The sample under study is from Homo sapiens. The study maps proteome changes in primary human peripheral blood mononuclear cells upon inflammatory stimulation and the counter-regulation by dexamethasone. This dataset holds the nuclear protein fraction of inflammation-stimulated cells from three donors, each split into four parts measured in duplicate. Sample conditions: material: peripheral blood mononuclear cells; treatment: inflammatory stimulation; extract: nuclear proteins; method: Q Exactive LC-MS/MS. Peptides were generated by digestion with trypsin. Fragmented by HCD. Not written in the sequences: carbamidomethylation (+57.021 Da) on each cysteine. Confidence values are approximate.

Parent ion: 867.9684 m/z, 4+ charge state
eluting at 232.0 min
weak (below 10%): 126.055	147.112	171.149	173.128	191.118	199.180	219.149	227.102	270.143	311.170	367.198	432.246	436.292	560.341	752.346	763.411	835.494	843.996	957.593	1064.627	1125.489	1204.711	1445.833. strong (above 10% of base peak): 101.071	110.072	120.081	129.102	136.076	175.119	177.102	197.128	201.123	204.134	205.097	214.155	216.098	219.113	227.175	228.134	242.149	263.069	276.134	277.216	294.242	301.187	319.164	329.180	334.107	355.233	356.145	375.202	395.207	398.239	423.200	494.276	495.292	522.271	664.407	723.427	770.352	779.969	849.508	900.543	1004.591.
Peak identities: 147.112: y1; 204.134: y2; 319.164: y3; 432.246: y4; 560.341: y5; 1004.591: y9; 1204.711: y11; 1445.833: y13; 723.427: y13(2+); 779.969: y14(2+); 843.996: y15(2+); 900.543: y16(2+); 1064.627: y19(2+); 205.097: b2; 276.134: b3; 423.200: b4; 522.271: b5; 763.411: b7; 129.102: y1-H2O; 849.508: y8-H2O; 835.494: y15-NH3(2+); 177.102: a2; 395.207: a4; 494.276: a5; 173.128: internal LS-CO; 191.118: internal FA-CO; 199.180: internal LL-CO; 201.123: internal LS; 214.155: internal QL-CO; 216.098: internal SQ; 219.113: internal FA; 227.175: internal LL; 228.134: internal VQ; 242.149: internal QL; 263.069: internal M[Oxidation]D; 311.170: internal QLS-H2O; 329.180: internal QLS; 334.107: internal AM[Oxidation]D; 355.233: internal QLL; 375.202: internal FVQ; 436.292: internal PPLK; 664.407: internal PPLKID; 101.071: imm. Q; 110.072: imm. H; 120.081: imm. F
First choice: GFAFVQLSSAM[Oxidation]DASQLLQILQSLHPPLKIDGK (almost certain, 99%)
Mods: oxidation on M11
Chemical formula: C157H254N40O46S
Precursor mass error: -1.2 ppm
Bond coverage: 17 of 31
Protein match: RNA-binding protein 5 (RBM5, P52756)
Residues: 275-306
Protein's organism: Homo sapiens
Precursor neutral mass: 3467.844 Da
Residues the ladder does not order: G1-F2, Q6-L7, S8-A13, S14-L16, L20-Q21, S22-L23, H24-L27